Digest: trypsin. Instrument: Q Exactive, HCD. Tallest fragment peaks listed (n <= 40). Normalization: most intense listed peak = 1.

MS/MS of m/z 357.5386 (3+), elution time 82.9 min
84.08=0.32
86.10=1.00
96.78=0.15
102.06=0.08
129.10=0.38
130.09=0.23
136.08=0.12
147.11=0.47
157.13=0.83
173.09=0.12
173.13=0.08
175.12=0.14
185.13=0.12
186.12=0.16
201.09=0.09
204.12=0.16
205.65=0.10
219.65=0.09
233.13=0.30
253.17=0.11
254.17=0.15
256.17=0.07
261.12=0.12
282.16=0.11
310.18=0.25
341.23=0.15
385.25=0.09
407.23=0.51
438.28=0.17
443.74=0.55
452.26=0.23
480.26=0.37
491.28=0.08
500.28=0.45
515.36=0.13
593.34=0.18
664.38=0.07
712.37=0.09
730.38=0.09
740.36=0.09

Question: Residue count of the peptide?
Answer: The peptide is 9 residues long.

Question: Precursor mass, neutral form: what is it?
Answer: Taking the proton mass 1.00728 off the m/z and then multiplying by 3 gives 1069.594 Da.

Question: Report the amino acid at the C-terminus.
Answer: K, lysine.

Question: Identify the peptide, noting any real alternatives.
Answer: AIRPPEPYK
Assignment confidence: confident
Next best: none found

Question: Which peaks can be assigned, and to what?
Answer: 147.11 is y1, 310.18 is y2, 407.23 is y3, 204.12 is y3^2, 730.38 is y6, 443.74 is y7^2, 500.28 is y8^2, 185.13 is b2, 341.23 is b3, 438.28 is b4, 219.65 is b4^2, 664.38 is b6, 129.10 is y1-H2O, 130.09 is y1-NH3, 712.37 is y6-H2O, 491.28 is y8-H2O^2, 157.13 is a2, 233.13 is int PY-CO, 261.12 is int PY, 480.26 is int RPPE, 84.08 is immonium K-NH3, 86.10 is immonium L/I, 102.06 is immonium E, 136.08 is immonium Y

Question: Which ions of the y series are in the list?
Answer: y1, y2, y3, y6, y7 and y8.